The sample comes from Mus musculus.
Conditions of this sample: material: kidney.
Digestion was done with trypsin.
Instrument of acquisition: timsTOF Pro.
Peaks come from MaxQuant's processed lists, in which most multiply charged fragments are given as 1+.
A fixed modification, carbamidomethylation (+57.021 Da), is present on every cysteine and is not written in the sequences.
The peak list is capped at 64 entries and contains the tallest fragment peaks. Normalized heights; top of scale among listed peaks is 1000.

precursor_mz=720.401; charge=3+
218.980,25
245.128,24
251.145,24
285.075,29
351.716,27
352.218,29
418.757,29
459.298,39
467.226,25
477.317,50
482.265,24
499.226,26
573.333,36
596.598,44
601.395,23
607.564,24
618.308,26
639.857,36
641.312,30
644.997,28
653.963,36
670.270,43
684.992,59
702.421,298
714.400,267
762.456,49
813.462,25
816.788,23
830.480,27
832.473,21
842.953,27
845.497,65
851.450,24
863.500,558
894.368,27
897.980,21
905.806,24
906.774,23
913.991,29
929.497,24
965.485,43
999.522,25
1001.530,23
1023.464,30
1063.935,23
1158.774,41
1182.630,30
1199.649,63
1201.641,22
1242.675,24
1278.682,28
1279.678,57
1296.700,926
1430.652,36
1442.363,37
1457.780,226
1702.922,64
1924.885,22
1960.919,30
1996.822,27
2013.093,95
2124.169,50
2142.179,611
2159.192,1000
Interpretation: LHIIEVGTPPTGNQPFPK[hydroxyisobutyryl]K
ID confidence: 80%
Other contenders: LHIIEVGTPPTGNQPFPKK[hydroxyisobutyryl] (10%)
The site of the modification is ambiguous.
Precursor neutral mass: 2158.181 Da
Ions assigned, taking the likeliest candidate:
- 245.128: int(PF)
- 351.716: y5(2+)
- 467.226: int(PPTGN)
- 477.317: b4
- 639.857: y11-H2O(2+)
- 702.421: y5
- 714.400: p-H2O(3+)
- 762.456: b7
- 813.462: y6-NH3
- 830.480: y6
- 842.953: b16-NH3(2+)
- 845.497: b8-H2O
- 851.450: b16(2+)
- 863.500: b8
- 1001.530: y8
- 1182.630: y10-NH3
- 1199.649: y10
- 1278.682: y11-H2O
- 1279.678: y11-NH3
- 1296.700: y11
- 1457.780: b14
- 2013.093: b18
- 2159.192: p